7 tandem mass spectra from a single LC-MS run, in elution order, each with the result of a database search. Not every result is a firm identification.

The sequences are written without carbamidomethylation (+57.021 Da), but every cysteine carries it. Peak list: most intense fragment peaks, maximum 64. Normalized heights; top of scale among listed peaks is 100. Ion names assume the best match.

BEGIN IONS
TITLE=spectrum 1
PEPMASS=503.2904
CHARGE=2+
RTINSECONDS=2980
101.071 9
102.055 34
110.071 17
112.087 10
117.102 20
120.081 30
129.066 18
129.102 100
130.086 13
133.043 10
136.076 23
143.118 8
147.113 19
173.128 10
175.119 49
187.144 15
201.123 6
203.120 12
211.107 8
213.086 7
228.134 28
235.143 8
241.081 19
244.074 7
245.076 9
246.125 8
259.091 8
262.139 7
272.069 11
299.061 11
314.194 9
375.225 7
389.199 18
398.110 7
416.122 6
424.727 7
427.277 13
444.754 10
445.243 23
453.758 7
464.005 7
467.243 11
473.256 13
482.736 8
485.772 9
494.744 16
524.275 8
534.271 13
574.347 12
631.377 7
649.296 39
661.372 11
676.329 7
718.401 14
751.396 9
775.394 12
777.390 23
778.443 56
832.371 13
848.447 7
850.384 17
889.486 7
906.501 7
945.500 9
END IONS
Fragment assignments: y1 +K (147.113), y2 +D (262.139), y3 +L (375.225), y5 +QK (631.377), y6 +F (778.443), y7 +Q (906.501), y7 2+ (453.758), b2 +VQ (228.134), y1-H2O (129.102), y1-NH3 (130.086), y7-NH3 (889.486), y7-H2O 2+ (444.754), y7-NH3 2+ (445.243), b2-NH3 (211.107), immonium Q (101.071), immonium F (120.081)
Peptide call: VQFQKLDK (very strong)
Modified residues: none
Molecular formula: C46H76N12O13
Order not fixed by the main ion series: Q4-K5

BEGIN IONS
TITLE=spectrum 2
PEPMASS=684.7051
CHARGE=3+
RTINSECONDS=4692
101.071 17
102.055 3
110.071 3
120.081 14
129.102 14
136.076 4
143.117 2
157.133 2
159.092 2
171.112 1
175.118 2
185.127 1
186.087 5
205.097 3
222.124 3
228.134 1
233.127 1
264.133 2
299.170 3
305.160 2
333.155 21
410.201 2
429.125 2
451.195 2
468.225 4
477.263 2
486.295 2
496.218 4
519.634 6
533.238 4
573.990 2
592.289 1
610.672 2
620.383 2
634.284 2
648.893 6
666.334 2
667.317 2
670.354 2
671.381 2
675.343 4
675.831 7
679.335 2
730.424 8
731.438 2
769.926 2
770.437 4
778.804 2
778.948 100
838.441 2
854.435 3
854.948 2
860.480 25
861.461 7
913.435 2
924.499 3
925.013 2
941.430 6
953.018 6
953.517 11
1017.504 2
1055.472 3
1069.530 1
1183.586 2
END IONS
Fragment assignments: y1 +R (175.118), y11 2+ (620.383), y12 2+ +G (648.893), y13 2+ +Y (730.424), y14 2+ +P (778.948), y15 2+ +Y (860.480), y15 3+ (573.990), y16 2+ +Q (924.499), y17 2+ +G (953.018), b2 +FG (205.097), b3 +Q (333.155), b4 +Y (496.218), y14-NH3 2+ (770.437), a3 (305.160), a4 (468.225), internal GL-CO (143.117), internal GL (171.112), internal GQ (186.087), internal LN (228.134), immonium Q (101.071), immonium F (120.081), immonium Y (136.076), y17 2+ 13C (953.517)
Peptide call: FGQYPYGGLILNRPTISR (weak); else FGQYPYGGLILNRPTLSR (weak)
Leucine and isoleucine cannot be told apart here.

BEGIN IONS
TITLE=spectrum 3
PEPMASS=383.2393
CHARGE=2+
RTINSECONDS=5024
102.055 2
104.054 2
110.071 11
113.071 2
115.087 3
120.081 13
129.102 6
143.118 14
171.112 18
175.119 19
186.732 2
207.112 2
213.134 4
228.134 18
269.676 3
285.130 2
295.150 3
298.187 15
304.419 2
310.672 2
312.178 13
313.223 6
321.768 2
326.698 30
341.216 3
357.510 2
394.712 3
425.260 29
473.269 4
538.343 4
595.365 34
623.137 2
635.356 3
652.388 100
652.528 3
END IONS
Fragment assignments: y1 +R (175.119), y2 +H (312.178), y3 +L (425.260), y4 +L (538.343), y4 2+ (269.676), y5 +G (595.365), y5 2+ (298.187), y6 +G (652.388), y6 2+ (326.698), b2 +LG (171.112), b3 +G (228.134), b4 +L (341.216), y2-NH3 (295.150), y6-NH3 (635.356), a2 (143.118), a4 (313.223), immonium H (110.071)
Peptide call: LGGLLHR (very strong)
Modified residues: none
Molecular formula: C34H60N12O8
Order not fixed by the main ion series: none

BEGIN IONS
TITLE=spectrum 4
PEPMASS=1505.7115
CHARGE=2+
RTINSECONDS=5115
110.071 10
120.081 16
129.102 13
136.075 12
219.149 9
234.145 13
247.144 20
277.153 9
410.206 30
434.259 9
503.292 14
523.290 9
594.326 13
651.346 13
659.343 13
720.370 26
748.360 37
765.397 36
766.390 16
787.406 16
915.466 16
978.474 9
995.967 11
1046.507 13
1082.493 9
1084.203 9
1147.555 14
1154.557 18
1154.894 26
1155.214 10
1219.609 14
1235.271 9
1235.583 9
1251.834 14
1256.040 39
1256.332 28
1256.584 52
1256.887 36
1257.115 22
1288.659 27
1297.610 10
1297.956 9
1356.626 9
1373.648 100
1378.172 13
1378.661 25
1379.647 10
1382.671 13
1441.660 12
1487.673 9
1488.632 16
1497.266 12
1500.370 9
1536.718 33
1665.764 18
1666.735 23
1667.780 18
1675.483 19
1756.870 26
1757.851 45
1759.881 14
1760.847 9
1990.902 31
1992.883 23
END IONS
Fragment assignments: b2 +VF (247.144), b3 +Y (410.206), b4 +L (523.290), b5 +A (594.326), b6 +G (651.346), b7 +N (765.397), b11 (1219.609), y24-H2O 2+ (1373.648), b7-NH3 (748.360), b15-H2O (1665.764), a2 (219.149), immonium H (110.071), immonium F (120.081), immonium Y (136.075)
Peptide call: VFYLAGNPDIEHPETMQQQQQQKSHG (moderate)

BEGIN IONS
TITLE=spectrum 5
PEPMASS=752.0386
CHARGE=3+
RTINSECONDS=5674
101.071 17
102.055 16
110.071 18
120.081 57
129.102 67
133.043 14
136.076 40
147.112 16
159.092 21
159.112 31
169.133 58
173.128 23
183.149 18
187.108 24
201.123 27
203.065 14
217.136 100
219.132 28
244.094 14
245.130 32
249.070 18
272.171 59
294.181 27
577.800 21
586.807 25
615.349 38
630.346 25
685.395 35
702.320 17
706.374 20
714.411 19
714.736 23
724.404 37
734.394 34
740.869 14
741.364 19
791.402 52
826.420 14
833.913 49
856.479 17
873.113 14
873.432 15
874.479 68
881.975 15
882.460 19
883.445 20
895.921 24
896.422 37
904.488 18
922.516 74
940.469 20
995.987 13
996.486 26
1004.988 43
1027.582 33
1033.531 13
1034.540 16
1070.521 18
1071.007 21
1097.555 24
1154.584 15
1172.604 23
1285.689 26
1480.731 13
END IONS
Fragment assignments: y1 +K (147.112), y2 +F (294.181), y6 (791.402), y7 +L (904.488), y8 +E (1033.531), y11 +FNW (1480.731), y11 2+ (740.869), y13 2+ +SV (833.913), y14 2+ +V (883.445), y15 2+ +N (940.469), y16 2+ +E (1004.988), y17 2+ +M (1070.521), b2 +IM (245.130), y1-H2O (129.102), y16-H2O 2+ (995.987), y16-NH3 2+ (996.486), a2 (217.136), immonium E (102.055), immonium F (120.081), immonium W (159.092), y11 2+ 13C (741.364), y8 13C (1034.540)
Peptide call: IMENVSVFNWELPERDFK via the M+1 peak (very strong)
Modified residues: none
Molecular formula: C103H153N25O30S
Order not fixed by the main ion series: S6-V7, F8-W10, P13-D16

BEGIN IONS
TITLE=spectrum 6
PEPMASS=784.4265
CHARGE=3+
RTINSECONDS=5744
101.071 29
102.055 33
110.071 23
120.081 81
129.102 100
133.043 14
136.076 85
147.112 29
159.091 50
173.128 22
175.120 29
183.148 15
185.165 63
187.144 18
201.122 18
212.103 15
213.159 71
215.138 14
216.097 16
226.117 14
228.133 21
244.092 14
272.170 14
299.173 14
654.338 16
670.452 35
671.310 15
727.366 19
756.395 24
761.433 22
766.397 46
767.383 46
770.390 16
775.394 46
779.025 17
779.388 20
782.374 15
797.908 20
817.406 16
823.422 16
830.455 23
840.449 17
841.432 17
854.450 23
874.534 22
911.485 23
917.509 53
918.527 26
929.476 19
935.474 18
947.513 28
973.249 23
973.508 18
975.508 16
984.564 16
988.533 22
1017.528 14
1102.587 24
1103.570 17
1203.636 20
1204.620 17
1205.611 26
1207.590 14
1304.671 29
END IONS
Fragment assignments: y1 +K (147.112), y6 (670.452), y8 +SC (917.509), y10 +NA (1102.587), y11 +T (1203.636), y12 +T (1304.671), b2 +VL (213.159), b9 (947.513), y1-H2O (129.102), y14-NH3 2+ (775.394), y18-H2O 2+ (975.508), a2 (185.165), immonium C(cam) (133.043), immonium Y (136.076)
Peptide call: VLLGSVTNYVTTNASCPITIVK via the M+1 peak (strong)
Modified residues: only the fixed ones
Molecular formula: C104H176N26O33S
Order not fixed by the main ion series: V1-L2, L3-Y9, N13-A14, S15-C16, P17-V21

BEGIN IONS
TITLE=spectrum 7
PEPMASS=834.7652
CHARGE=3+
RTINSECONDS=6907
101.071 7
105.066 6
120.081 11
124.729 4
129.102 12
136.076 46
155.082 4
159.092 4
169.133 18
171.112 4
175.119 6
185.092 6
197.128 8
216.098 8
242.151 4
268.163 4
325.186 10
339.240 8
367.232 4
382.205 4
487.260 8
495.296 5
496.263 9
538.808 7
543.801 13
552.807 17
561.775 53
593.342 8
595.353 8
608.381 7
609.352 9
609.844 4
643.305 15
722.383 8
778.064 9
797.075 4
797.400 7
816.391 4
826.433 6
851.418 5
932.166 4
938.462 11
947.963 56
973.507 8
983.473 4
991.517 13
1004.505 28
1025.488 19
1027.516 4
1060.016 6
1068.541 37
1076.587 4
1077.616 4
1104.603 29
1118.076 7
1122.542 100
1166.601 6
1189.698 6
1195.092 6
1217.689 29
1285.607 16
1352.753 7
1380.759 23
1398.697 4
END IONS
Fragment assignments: no ion series assigned
Peptide call: unassigned

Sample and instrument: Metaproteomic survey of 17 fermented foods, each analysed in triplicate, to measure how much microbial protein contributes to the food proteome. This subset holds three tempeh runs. Sample conditions: material: tempeh; extract: SDS lysate, S-Trap tryptic peptides. Digestion was done with trypsin. Instrument and fragmentation method: Orbitrap Exploris 480, HCD.